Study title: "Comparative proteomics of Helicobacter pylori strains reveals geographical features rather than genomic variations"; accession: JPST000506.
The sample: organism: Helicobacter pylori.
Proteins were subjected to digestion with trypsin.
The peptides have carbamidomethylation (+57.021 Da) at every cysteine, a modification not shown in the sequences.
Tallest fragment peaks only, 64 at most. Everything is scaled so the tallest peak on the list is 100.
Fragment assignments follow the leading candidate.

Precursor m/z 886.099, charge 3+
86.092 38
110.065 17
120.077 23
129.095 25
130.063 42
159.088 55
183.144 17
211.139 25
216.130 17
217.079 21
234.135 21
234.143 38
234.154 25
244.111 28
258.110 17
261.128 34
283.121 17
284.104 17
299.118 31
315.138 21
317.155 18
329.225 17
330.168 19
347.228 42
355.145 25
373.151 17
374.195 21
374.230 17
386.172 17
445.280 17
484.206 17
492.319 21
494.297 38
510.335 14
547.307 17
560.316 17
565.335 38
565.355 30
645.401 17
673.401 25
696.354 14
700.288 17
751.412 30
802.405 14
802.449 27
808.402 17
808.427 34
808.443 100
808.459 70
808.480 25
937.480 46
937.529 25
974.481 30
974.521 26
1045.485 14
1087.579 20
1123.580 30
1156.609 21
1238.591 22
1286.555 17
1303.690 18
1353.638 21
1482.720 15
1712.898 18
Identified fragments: 234.143 is y(2) | 261.128 is b(2) | 329.225 is y(3)-H2O | 330.168 is internal-SIE | 347.228 is y(3) | 355.145 is internal-WEG-H2O | 373.151 is internal-WEG | 494.297 is y(4) | 510.335 is internal-PIVSI | 560.316 is b(5) | 565.335 is y(5) | 645.401 is a(6) | 673.401 is b(6) | 751.412 is y(6) | 802.449 is b(7) | 808.443 is y(7) | 937.480 is y(8) | 974.481 is b(9) | 1087.579 is b(10) | 1123.580 is y(9) | 1156.609 is b(11)-H2O | 1238.591 is y(10) | 1353.638 is y(11)
Match: YPIVSIEDGLSEDDWEGWAFLSK
P(correct): 99%
PTMs: none
Elemental formula: C123H174N26O40
Calculated monoisotopic mass: 2655.2381 Da
Explained intensity: 42%
Bonds covered: 16 of 22
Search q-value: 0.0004
Protein match: Enolase (eno, P48285)
Protein positions: 280-302
Species: Helicobacter pylori
Order taken from the database: Y1-P2, I3-S5, D8-G9, S11-E12, S22-K23